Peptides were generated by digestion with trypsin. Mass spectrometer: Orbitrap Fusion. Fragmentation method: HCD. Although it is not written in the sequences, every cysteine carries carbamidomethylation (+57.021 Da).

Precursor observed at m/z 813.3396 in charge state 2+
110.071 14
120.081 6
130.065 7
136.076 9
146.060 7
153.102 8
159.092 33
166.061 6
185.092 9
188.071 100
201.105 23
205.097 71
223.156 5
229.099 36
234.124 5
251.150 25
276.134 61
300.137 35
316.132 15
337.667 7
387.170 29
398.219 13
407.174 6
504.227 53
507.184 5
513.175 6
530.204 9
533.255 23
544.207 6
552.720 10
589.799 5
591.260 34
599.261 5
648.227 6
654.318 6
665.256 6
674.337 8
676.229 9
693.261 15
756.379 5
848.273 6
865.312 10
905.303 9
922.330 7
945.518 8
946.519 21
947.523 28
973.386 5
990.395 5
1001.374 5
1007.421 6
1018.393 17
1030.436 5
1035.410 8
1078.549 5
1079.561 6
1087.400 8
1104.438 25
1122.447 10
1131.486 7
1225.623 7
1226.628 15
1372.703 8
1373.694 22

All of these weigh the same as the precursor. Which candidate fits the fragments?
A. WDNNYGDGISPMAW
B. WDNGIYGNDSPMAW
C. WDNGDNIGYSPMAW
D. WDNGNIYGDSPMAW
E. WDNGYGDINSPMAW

A: WDNNYGDGISPMAW. b and y ions matched to peaks: 11 for A, 7 for B, 7 for C, 7 for D and 8 for E.

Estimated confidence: 99%
Peak annotations:
mz,ion
136.076,imm. Y
159.092,imm. W
205.097,y_1
276.134,y_2
300.137,PMA internal
316.132,SPM internal
387.170,SPMA internal
407.174,y_3
504.227,y_4
507.184,DNNY internal
513.175,b_4-NH3
530.204,b_4
591.260,y_5
676.229,b_5-NH3
693.261,b_5
865.312,b_7
905.303,b_8-NH3
922.330,b_8
1007.421,a_9
1018.393,b_9-NH3
1035.410,b_9
1104.438,b_10-H2O
1122.447,b_10